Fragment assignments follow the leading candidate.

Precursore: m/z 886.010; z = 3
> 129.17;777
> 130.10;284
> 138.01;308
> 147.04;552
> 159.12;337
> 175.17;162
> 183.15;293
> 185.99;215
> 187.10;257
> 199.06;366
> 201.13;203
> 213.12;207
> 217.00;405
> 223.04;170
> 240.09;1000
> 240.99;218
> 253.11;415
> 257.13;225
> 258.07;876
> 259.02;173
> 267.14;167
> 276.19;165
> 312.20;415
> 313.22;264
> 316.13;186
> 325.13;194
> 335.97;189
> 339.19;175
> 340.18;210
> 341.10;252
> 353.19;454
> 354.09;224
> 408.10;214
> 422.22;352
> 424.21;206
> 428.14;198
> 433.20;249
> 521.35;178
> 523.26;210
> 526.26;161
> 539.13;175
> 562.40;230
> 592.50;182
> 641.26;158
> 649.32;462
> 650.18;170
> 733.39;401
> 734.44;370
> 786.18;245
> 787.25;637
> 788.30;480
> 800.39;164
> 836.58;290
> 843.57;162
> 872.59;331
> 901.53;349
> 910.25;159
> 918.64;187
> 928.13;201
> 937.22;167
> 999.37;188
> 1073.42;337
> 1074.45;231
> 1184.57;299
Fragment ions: none made
Candidate peptides: not identified
Measured neutral mass: 2655.008 Da

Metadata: Sampled organism(s): Mus musculus. The instrument was Orbitrap Fusion Lumos. Fragments were measured at unit resolution, so match them within 0.5 m/z.